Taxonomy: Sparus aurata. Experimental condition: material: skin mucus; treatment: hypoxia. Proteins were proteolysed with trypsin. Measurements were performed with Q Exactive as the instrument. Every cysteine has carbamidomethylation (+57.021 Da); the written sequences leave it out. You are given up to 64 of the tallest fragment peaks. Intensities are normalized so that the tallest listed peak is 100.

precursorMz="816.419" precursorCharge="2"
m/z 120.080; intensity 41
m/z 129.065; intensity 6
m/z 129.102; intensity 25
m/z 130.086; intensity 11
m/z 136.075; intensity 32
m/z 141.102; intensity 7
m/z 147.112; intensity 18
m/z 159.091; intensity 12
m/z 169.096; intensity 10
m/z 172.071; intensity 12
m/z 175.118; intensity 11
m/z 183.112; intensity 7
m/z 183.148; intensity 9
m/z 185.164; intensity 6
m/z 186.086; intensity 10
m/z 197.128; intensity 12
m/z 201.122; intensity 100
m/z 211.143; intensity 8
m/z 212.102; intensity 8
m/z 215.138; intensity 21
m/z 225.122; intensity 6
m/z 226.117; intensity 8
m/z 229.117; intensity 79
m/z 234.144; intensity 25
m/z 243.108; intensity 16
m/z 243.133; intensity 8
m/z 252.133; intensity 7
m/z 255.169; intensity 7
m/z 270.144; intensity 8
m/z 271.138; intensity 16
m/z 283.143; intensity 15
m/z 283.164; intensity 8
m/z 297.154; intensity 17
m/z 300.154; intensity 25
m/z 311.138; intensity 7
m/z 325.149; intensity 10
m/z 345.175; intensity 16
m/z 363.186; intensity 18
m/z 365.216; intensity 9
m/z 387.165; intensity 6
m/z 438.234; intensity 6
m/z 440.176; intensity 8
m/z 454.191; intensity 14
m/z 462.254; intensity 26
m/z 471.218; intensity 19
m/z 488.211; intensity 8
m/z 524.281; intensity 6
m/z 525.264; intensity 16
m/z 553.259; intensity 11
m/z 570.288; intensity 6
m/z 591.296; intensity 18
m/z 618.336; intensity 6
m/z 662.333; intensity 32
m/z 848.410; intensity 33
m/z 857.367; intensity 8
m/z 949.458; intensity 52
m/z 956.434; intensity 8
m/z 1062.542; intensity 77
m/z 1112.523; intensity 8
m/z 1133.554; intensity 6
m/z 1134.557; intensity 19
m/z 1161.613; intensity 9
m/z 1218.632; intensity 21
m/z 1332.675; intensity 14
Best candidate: DLANGVLTWAEVESK
Assignment confidence: 0.99
Modifications: none
Chemical formula: C72H114N18O25
Calculated mass: 1630.8203 Da
Explained intensity: 69%
Cleavages seen: 13 of 14
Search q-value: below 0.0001
From protein: Glycine--tRNA ligase (GARS1, A0A671WH87)
Position in protein: 728-742
Measured neutral mass: 1630.823 Da
Labelled peaks: 201.122: a2, 229.117: b2, 1062.542: y9, 949.458: y8, 848.410: y7, 662.333: y6, 462.254: y4, 129.102: y1-H2O, 234.144: y2, 300.154: b3, 215.138: internal-LT, 1218.632: y11, 471.218: b5, 147.112: y1, 591.296: y5, 363.186: y3, 345.175: y3-H2O, 271.138: internal-NGV, 243.108: internal-ANG, 454.191: b5-NH3, 1332.675: y12, 172.071: internal-NG, 197.128: internal-LT-H2O, 159.091: imm. W, 130.086: y1-NH3, 553.259: b6-NH3, 186.086: internal-AN, 1161.613: y10, 488.211: internal-TWAE, 387.165: internal-WAE, 570.288: b6